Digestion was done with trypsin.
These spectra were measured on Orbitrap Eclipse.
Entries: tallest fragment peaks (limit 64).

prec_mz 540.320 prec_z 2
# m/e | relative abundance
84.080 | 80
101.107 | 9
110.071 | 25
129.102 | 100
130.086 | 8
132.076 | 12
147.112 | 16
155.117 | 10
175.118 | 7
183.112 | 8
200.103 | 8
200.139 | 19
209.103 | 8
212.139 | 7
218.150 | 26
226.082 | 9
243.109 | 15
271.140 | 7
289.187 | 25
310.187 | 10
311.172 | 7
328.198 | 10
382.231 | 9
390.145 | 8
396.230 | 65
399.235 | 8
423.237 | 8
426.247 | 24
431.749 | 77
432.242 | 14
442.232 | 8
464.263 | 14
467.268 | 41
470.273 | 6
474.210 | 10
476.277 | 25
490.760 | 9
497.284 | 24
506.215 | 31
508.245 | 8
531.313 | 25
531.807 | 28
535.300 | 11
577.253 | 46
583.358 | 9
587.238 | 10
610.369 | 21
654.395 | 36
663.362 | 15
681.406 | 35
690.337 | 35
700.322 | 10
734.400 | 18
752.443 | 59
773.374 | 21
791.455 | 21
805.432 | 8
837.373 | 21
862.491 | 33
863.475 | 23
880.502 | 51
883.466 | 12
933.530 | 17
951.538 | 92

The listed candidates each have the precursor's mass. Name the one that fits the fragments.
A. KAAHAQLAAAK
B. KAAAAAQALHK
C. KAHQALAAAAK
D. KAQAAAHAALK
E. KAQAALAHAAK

KAQAALAHAAK, option E. Ion matches (b and y): 13 for A, 7 for B, 13 for C, 13 for D and 23 for E.

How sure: secure, 99%
Ions assigned:
129.10: y1-H2O
951.54: y10
84.08: immonium K-NH3
431.75: b9++
396.23: b8++
752.44: y8
880.50: y9
467.27: b10++
654.40: b7
681.41: y7
862.49: b9
531.81: precursor-NH3++
218.15: y2
110.07: immonium H
289.19: y3
531.31: precursor-H2O++
476.28: y10++
426.25: y4
497.28: y5
863.48: y9-NH3
791.46: b8
610.37: y6
200.14: b2
933.53: b10
147.11: y1
432.24: y9-NH3++
328.20: b3
310.19: b3-H2O
101.11: a1
583.36: b6
200.10: internal AQ
399.24: b4
130.09: y1-NH3
209.10: internal AH
423.24: b9-NH3++
183.11: b2-NH3
271.14: internal AQA
311.17: b3-NH3
470.27: b5
Probable second peptide in the scan: NQM(+15.99)LAGC(+57.02)NR [z=2] - y1 175.12, b2 243.11, b3 390.15, y4 506.22, y5 577.25, y6 690.34, y7 837.37